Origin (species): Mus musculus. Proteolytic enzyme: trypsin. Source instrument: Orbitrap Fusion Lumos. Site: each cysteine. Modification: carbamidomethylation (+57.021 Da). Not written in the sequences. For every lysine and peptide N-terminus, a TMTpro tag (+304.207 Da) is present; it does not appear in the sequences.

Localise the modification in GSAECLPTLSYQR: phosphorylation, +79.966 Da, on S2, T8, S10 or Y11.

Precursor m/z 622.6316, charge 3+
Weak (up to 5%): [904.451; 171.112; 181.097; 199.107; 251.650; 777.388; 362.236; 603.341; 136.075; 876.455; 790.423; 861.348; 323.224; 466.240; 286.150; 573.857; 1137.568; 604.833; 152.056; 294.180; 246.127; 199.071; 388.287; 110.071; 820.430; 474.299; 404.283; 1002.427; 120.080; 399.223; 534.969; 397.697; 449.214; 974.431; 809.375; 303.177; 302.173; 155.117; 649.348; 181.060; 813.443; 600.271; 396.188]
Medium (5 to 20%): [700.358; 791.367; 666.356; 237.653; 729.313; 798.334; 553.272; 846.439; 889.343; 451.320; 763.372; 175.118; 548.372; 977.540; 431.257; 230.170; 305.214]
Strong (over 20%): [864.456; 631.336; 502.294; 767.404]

The site that agrees with b4 at 729.313, y6 at 767.404 and y7 at 864.456 is S2 and not T8. When tested against y5 at 666.356, y6 at 767.404 and y7 at 864.456, the placement at S2 holds and the placement at S10 does not. When tested against y5 at 666.356, y6 at 767.404 and y7 at 864.456, the placement at S2 holds and the placement at Y11 does not. The modification is located at S2, i.e. GS[+79.9663]AECLPTLSYQR.

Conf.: firm, 99%
Marked peaks: immonium Y 136.075; PT-CO internal 171.112; y1 175.118; PT-H2O internal 181.097; PT internal 199.107; y2-NH3 286.150; TLS internal 302.173; y2 303.177; whole tag 305.214; b1 362.236; PTLS internal 399.223; b2-H3PO4 431.257; y3-NH3 449.214; y3 466.240; b3-H3PO4 502.294; y4 553.272; b3 600.271; b4-H3PO4 631.336; y5 666.356; b4 729.313; y6 767.404; b5-H3PO4 791.367; y7-H2O 846.439; a5 861.348; y7 864.456; b5 889.343; b6-H3PO4 904.451; a6 974.431; y8 977.540; b6 1002.427; y9 1137.568